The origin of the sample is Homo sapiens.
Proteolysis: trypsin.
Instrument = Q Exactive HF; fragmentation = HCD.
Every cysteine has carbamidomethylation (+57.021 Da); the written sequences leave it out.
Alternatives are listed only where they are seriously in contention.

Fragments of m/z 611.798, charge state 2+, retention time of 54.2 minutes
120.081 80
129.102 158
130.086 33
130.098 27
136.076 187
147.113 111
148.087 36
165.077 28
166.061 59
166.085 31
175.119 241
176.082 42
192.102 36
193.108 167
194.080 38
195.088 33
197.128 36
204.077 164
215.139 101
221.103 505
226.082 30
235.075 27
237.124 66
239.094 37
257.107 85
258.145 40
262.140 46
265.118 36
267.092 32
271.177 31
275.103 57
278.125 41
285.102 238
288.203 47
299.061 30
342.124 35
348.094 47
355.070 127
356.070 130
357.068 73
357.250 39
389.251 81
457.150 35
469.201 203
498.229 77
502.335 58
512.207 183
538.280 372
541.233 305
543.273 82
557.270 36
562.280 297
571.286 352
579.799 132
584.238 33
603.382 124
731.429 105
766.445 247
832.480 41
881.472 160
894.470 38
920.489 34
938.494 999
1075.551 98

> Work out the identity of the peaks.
{"938.49": "y8", "221.10": "b2-CH4SO", "538.28": "y9²⁺", "766.45": "y6", "175.12": "y1", "285.10": "b2", "136.08": "Y immonium", "881.47": "y7", "579.80": "precursor-CH4SO²⁺", "603.38": "y5", "215.14": "internal TL", "1075.55": "y9", "257.11": "a2", "389.25": "y3", "237.12": "internal YT-CO", "502.34": "y4", "288.20": "y2", "278.13": "b3-CH4SO", "265.12": "internal YT", "197.13": "internal TL-H2O", "342.12": "b3", "457.15": "b4", "920.49": "y8-H2O", "195.09": "internal HG", "267.09": "b2-H2O", "271.18": "y2-NH3"}

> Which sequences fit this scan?
M(+15.99)HGDYTLTLR (0.99)

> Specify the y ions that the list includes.
y1, y2, y3, y4, y5, y6, y7, y8 and y9.

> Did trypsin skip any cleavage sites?
The peptide contains none.

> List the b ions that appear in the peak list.
b2, b3 and b4.